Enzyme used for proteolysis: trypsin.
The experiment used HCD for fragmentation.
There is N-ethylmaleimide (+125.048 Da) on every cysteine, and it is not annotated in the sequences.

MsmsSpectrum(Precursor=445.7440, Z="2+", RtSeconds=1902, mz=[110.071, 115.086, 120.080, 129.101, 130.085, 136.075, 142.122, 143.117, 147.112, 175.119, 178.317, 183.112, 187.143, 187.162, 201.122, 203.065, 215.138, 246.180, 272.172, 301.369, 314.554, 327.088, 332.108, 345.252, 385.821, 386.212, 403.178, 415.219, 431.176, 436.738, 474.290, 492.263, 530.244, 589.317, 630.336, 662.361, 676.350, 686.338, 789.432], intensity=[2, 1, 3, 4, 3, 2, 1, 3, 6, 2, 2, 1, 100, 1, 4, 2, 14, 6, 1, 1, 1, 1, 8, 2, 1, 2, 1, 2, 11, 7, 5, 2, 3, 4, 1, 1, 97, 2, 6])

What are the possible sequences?
TLSDEVVK (prob. 99%)

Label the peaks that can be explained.
y1 (147.112) | y2 (246.180) | y3 (345.252) | y4 (474.290) | y5 (589.317) | y6 (676.350) | y7 (789.432) | b2 (215.138) | y1-18 (129.101) | y1-17 (130.085) | y7-18^2 (386.212) | a2 (187.143) | parent-18^2 (436.738) | int. LS-18 (183.112) | int. LS (201.122) | int. SD (203.065) | int. SDE (332.108) | int. SDEV (431.176)

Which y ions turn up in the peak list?
y1, y2, y3, y4, y5, y6 and y7.

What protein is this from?
RHTO0S05e09714g1_1 (RHTO0S_05e09714g, A0A061ATQ5, Rhodotorula toruloides), residues 658 to 665 (not unique: other genes encoding it, 2).

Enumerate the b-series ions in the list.
b2.